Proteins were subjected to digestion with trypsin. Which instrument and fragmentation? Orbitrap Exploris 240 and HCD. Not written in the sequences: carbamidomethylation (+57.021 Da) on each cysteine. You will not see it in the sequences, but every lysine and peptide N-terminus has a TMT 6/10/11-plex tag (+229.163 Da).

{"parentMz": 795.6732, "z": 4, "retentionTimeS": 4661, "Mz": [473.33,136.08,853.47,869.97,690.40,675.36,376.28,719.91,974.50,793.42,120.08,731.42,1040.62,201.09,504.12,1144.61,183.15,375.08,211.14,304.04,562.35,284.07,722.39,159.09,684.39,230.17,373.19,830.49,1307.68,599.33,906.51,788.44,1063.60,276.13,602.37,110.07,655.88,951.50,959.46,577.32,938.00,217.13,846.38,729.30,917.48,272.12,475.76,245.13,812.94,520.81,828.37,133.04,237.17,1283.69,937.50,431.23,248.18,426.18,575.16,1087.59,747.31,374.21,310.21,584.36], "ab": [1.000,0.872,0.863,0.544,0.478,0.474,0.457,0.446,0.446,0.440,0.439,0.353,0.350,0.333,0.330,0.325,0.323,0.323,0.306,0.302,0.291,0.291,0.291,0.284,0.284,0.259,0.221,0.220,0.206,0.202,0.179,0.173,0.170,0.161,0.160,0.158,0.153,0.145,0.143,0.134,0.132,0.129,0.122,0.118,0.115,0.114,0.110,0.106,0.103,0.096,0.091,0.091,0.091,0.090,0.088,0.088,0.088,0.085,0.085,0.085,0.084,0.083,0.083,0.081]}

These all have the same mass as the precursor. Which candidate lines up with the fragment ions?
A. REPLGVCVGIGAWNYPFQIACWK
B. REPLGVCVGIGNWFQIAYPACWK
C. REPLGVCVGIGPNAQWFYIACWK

REPLGVCVGIGAWNYPFQIACWK, listed as A. The matched b and y ions number 12 for A, 7 for B and 8 for C.

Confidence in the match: 0.99
Fragment assignments: 136.08 imm(Y); 869.97 b14 2+; 376.28 y1; 719.91 b12 2+; 793.42 y4; 120.08 imm(F); 562.35 y2; 722.39 y3; 159.09 imm(W); 684.39 b11 2+; 230.17 whole tag; 373.19 internal-PFQ; 599.33 b9 2+; 906.51 y5; 655.88 b10 2+; 951.50 b15 2+; 812.94 b13 2+; 133.04 imm(C(cam))